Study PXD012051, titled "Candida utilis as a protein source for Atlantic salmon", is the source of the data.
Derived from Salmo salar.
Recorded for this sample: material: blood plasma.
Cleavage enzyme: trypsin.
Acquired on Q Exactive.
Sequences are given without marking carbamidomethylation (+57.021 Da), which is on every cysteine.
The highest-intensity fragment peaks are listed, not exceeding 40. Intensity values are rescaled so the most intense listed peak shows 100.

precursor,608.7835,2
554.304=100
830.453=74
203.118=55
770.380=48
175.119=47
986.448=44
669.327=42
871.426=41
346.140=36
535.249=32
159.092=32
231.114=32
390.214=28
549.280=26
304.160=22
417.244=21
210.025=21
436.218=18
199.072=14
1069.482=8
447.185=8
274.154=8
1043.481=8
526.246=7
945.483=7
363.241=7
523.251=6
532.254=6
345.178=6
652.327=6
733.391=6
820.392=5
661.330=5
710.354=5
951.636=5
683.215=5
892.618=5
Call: [Delta:H(2)C(2)]-FGDTTDHIER
Match probability: 75%
Observed mass: 1215.552 Da
What each peak is: 175.119 is y1, 203.118 is a2, 231.114 is b2, 304.160 is y2, 346.140 is b3, 417.244 is y3, 436.218 is y7²⁺, 447.185 is b4, 554.304 is y4, 669.327 is y5, 770.380 is y6, 871.426 is y7, 986.448 is y8, 1043.481 is y9